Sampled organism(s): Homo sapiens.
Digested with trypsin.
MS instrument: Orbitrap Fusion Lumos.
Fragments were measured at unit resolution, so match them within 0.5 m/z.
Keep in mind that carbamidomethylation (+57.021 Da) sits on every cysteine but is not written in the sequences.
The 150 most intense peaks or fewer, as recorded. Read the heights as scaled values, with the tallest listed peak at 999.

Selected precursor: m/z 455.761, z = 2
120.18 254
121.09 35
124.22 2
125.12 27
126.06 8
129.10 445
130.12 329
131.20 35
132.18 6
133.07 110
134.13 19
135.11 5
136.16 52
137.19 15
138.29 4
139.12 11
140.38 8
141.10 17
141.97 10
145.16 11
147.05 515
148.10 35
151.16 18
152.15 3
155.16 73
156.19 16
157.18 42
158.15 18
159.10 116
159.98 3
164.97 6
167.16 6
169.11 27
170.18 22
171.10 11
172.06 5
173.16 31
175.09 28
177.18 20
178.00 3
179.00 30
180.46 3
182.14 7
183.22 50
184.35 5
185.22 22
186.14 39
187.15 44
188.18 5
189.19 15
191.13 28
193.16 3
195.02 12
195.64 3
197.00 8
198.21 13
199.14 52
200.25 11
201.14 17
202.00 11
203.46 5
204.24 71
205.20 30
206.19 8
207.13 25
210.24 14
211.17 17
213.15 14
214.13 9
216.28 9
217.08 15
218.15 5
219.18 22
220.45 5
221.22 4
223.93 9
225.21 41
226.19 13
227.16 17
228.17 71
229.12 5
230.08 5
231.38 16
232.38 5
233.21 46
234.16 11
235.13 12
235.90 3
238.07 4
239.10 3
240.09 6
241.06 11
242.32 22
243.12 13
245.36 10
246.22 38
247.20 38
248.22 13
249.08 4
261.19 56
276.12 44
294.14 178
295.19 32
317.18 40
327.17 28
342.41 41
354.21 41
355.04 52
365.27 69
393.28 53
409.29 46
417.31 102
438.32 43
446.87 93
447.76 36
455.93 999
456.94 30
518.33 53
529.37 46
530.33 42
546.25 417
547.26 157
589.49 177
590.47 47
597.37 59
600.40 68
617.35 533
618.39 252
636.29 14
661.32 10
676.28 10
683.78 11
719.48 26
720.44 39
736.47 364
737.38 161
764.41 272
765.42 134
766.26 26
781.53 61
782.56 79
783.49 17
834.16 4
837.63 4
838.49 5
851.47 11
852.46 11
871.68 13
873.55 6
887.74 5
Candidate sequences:
#1 KVNQFFK	leaning
#2 RIFEAFK	doubtful
Neutral mass: 909.507 Da
Explained peaks for the leading candidate:
147.05,y1
294.14,y2
782.56,y6
228.17,b2
617.35,b5
764.41,b6
129.10,y1-H2O
276.12,y2-H2O
210.24,b2-H2O
211.17,b2-NH3
600.40,b5-NH3
446.87,precursor-H2O 2+
120.18,immonium F
618.39,b5 isotope
783.49,y6 isotope